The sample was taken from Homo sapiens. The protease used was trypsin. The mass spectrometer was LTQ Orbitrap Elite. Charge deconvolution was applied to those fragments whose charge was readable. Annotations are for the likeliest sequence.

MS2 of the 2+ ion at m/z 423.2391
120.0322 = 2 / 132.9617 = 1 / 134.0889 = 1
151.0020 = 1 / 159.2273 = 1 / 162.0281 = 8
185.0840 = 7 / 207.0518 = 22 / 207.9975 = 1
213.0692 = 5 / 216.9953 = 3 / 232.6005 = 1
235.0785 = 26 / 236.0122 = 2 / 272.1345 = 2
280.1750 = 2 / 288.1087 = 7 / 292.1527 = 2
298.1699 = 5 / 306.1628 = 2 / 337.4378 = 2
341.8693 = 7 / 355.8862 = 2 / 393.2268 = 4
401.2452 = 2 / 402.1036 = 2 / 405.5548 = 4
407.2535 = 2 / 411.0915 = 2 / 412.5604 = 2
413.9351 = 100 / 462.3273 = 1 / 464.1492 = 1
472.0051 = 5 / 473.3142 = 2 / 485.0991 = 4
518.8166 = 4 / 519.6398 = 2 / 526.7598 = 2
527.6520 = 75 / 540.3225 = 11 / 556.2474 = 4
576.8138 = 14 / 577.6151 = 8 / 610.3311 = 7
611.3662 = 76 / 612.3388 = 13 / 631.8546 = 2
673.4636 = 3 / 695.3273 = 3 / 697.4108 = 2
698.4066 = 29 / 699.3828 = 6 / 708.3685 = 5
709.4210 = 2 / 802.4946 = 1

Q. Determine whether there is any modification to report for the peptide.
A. Reportable modification: yes; a SILAC label on K7.

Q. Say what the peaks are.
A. 280.1750 = y2 +EK(+4), 540.3225 = y4 +FL, 611.3662 = y5 +A, 695.3273 = b6

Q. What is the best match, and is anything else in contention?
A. {"FSAFLEK(+4)": 0.99}

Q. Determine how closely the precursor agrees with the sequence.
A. Theoretical m/z = 423.2389, thus error = +0.5 ppm.